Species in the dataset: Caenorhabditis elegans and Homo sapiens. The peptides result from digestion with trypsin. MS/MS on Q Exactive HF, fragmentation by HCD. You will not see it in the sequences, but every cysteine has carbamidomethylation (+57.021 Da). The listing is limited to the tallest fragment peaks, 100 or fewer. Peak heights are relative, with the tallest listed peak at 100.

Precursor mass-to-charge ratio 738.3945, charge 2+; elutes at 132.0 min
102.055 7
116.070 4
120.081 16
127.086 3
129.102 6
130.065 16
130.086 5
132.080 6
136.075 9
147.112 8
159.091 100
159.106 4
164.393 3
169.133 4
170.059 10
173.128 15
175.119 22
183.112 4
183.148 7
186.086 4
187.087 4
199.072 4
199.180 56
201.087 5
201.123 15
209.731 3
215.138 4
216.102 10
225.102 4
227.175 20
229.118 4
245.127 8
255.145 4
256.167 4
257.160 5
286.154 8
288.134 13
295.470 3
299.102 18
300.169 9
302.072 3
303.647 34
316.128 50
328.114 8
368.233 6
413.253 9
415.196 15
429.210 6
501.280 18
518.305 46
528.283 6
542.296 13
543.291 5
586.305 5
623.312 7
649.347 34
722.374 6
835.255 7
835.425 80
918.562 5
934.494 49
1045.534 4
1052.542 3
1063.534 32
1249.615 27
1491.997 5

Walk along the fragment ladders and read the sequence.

Precursor m/z 738.3945 at 2+ works out to 1474.774 Da neutral mass.

y ions read from the C-terminal end; the starting point is water plus a proton (19.018):
y1 175.119: +156.101 = R
y? 518.305: +343.186 = a stretch of undetermined residues
y? 649.347: +131.042 = M
y? 835.425: +186.078 = W
y? 934.494: +99.069 = V
y? 1063.534: +129.040 = E
y? 1249.615: +186.081 = W
From the end of the y ladder to the whole peptide (MH+): 226.17 = possibly L/I + L/I

b series, read from the N-terminus, starting from a proton (1.007):
b2 227.175: +226.168 = possibly L/I + L/I
b3 413.253: +186.078 = W
b4 542.296: +129.043 = E

Result: {226.168}WEVWM{343.186}R, incomplete where a mass is shown.

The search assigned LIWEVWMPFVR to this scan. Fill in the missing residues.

The gap of 226.168 is LI, calculated 226.168.
The gap of 343.186 is PFV, calculated 343.190.
The whole peptide comes to 1474.780 Da, against 1474.774 measured.

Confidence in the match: secure
Fragment matches:
- imm. E, 102.055
- imm. F, 120.081
- imm. W, 159.091
- y1+, 175.119
- a2+, 199.180
- internal EV-CO, 201.123
- b2+, 227.175
- internal EV, 229.118
- internal PF, 245.127
- y2-NH3+, 257.160
- internal VW, 286.154
- internal WE-CO, 288.134
- internal IW, 300.169
- internal WE, 316.128
- b3+, 413.253
- internal WEV, 415.196
- internal IWE, 429.210
- y4-NH3+, 501.280
- y4+, 518.305
- internal IWEV, 528.283
- b4+, 542.296
- y5+, 649.347
- y6+, 835.425
- y7+, 934.494
- y8-H2O+, 1045.534
- y8+, 1063.534
- y9+, 1249.615